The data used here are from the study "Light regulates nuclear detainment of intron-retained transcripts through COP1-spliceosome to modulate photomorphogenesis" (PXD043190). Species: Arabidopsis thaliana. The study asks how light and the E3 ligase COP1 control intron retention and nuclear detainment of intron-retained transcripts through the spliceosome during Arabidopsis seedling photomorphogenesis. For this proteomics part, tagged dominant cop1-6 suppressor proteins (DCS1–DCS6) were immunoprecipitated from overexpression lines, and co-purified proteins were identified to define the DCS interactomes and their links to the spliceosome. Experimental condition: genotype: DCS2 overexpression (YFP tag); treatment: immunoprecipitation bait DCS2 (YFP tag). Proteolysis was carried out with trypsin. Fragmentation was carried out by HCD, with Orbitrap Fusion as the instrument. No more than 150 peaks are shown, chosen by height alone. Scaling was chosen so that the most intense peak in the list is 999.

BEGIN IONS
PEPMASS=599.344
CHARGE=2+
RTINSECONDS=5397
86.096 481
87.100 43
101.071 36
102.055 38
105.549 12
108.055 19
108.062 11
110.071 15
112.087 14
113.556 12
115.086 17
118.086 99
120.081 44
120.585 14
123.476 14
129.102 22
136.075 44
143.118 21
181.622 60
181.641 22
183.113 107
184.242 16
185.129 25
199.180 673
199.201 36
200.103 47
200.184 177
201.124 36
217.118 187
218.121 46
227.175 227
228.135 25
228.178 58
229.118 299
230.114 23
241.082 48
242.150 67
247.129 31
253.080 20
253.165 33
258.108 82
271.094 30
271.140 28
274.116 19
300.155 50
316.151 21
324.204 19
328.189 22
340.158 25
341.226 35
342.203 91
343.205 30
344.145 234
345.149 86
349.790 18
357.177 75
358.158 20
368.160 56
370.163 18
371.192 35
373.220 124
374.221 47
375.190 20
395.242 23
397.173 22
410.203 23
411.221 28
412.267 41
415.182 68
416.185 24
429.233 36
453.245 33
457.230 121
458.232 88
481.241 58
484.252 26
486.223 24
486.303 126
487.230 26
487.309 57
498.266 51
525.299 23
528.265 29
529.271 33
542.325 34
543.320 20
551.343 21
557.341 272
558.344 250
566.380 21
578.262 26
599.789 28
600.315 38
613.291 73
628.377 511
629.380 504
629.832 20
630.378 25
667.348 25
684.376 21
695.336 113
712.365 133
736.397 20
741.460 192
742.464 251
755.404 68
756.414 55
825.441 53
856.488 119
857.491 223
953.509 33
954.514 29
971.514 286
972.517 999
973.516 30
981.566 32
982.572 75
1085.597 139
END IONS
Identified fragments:
217.12,y2
373.22,y3
486.30,y4
557.34,y5
628.38,y6
741.46,y7
856.49,y8
971.51,y9
227.18,b2
342.20,b3
457.23,b4
981.57,b9
102.06,y1-H2O
953.51,y9-H2O
199.18,a2
429.23,a4
185.13,LA internal
201.12,LD-CO internal
229.12,LD internal
300.16,DLA internal
341.23,ALR internal
344.15,LDD internal
371.19,DLAA internal
412.27,AALR internal
415.18,DDLA internal
86.10,immonium L/I
112.09,immonium R-NH3
87.10,immonium L/I M+1
200.18,a2 M+1
218.12,y2 M+1
228.18,b2 M+1
343.21,b3 M+1
345.15,LDD internal M+1
374.22,y3 M+1
416.19,DDLA internal M+1
487.31,y4 M+1
954.51,y9-H2O M+1
ID: LLDDLAALRPT
Estimated confidence: 0.99
Molecular formula: C53H92N14O17
Calculated mass: 1196.6765 Da
Explained intensity: 49%
Cleavages seen: 8 of 10
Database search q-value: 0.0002
Cleavage: one end was not made by the enzyme